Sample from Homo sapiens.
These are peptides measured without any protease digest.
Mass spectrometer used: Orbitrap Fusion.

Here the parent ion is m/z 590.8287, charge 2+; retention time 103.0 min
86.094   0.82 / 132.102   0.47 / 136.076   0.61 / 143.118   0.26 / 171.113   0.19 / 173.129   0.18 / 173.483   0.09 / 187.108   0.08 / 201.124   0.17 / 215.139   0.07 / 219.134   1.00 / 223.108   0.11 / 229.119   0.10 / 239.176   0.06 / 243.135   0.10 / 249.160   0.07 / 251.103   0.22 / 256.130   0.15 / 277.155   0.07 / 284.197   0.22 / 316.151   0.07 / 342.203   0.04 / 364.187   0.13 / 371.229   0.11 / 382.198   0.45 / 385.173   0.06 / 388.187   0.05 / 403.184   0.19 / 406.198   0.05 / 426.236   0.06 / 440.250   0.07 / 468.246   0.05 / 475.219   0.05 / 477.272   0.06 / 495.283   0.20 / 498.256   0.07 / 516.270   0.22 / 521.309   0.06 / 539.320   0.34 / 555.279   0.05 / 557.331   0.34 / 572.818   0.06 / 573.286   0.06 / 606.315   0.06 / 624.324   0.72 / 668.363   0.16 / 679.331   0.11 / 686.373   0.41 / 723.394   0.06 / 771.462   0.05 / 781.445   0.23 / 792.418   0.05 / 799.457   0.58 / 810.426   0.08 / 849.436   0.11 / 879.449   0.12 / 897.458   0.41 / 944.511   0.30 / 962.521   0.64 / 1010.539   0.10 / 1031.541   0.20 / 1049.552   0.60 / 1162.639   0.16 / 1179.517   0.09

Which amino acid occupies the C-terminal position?
Leucine or isoleucine (L/I)

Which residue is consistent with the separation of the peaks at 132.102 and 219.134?
Subtraction gives 87.032, which matches the residue mass of serine (S) (87.032).

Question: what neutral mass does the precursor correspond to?
The value is 1179.643 Da, the product of (m/z − 1.00728) and 2.

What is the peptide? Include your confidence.
SVLEKEIYSI
Chance of being right: 95%

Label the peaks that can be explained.
y1 = 132.102, y2 = 219.134, y3 = 382.198, y4 = 495.283, y5 = 624.324, b2 = 187.108, b5 = 557.331, b6 = 686.373, b7 = 799.457, b8 = 962.521, b9 = 1049.552, y2-H2O = 201.124, y3-H2O = 364.187, y4-H2O = 477.272, y5-H2O = 606.315, b5-H2O = 539.320, b6-H2O = 668.363, b7-H2O = 781.445, b8-H2O = 944.511, b9-H2O = 1031.541, b9-H2O++ = 516.270, a7 = 771.462, int LE-CO = 215.139, int YS-CO = 223.108, int LE = 243.135, int IY-CO = 249.160, int YS = 251.103, int IY = 277.155, int VLE = 342.203, int LEK = 371.229, int EIY-H2O = 388.187, int EIY = 406.198, immonium L/I = 86.094, immonium Y = 136.076